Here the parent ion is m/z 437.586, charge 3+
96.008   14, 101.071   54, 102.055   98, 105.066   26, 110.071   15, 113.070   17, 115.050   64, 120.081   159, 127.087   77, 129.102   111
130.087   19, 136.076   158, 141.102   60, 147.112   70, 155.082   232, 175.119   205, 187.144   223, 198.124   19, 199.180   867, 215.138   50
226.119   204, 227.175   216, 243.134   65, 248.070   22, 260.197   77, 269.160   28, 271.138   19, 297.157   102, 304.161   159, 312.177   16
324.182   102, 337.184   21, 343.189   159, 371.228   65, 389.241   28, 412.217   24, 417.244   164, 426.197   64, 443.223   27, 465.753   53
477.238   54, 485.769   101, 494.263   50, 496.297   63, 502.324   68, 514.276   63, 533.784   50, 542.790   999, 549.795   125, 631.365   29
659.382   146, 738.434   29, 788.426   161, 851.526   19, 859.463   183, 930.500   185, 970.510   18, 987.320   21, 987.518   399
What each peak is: Imm-E 102.055, int(PG-CO) 127.087, int(PG) 155.082, y1 175.119, a2 199.180, int(IE-CO) 215.138, int(PGA) 226.119, b2 227.175, int(IE) 243.134, int(PGAA) 297.157, y2 304.161, y3 417.244, int(PGAAE) 426.197, int(AEK[+114.0429]) 443.223, y7++ 465.753, y8++ 494.263, y9-H2O++ 533.784, y9++ 542.790, y4 659.382, y5 788.426, y6 859.463, y7 930.500, y8 987.518
Rank 1: IIPGAAEK[+114.0429]IER (prob. 0.99)
PTMs: a diglycine remnant of ubiquitin on K8; Chemical formula: C57H99N17O18; Share of listed intensity explained: 69%; Organism: Mus musculus; Residues the ladder does not order: none

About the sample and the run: The sample was obtained from Mus musculus. Urea lysis, DTT reduction, iodoacetamide alkylation, trypsin digestion, C18 desalting, K-ε-GG antibody enrichment (PTMScan); nanoLC on 30 cm C18 column, Q Exactive Plus data-dependent top 10, positive mode. Sample conditions: material: macrophages; treatment: vehicle (PBS); extract: K-ε-GG ubiquitin remnant peptide enrichment. The digest was prepared with trypsin. The peptide ions were fragmented by HCD.